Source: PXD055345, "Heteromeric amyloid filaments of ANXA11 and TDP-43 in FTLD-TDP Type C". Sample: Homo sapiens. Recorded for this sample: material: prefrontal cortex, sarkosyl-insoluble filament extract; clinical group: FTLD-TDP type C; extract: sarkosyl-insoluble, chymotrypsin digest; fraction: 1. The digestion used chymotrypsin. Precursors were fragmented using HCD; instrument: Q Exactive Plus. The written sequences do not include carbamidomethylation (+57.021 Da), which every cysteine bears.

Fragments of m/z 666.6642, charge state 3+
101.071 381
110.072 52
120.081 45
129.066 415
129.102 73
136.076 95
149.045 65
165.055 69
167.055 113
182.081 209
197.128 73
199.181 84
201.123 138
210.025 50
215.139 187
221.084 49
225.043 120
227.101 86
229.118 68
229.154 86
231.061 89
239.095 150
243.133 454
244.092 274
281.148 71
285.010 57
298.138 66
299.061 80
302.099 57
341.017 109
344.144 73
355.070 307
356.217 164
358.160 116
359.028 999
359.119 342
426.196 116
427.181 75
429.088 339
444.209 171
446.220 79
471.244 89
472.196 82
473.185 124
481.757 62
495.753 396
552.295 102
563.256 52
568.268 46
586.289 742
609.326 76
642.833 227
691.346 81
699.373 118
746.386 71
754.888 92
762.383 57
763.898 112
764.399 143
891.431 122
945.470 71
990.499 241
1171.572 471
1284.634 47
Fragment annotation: 182.081 is y1+ +Y, 281.148 is y2+ +V, 609.326 is y5+ +KAE, 746.386 is y6+ +H, 945.470 is y8+ +AQ, 1171.572 is y10+ +PE, 586.289 is y10++, 642.833 is y11++ +L, 699.373 is y12++ +L, 763.898 is y13++ +E, 129.066 is b2+ +GA, 244.092 is b3+ +D, 359.119 is b4+ +D, 754.888 is y13-H2O++, 101.071 is a2+, 298.138 is internal PEA, 302.099 is internal ADD, 344.144 is internal DDI, 356.217 is internal IEL, 358.160 is internal DIE, 426.196 is internal PEAQ, 471.244 is internal DIEL, 473.185 is internal DDIE, 563.256 is internal PEAQH, 691.346 is internal PEAQHK, 110.072 is imm H, 136.076 is imm Y, 764.399 is y13++ M+1
Leading candidate: GADDIELLPEAQHKAEVY (0.99)
Error: -1.7 ppm; Intensity explained: 48%; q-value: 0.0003; Protein: C-1-tetrahydrofolate synthase, cytoplasmic (MTHFD1, P11586); Observed mass: 1996.971 Da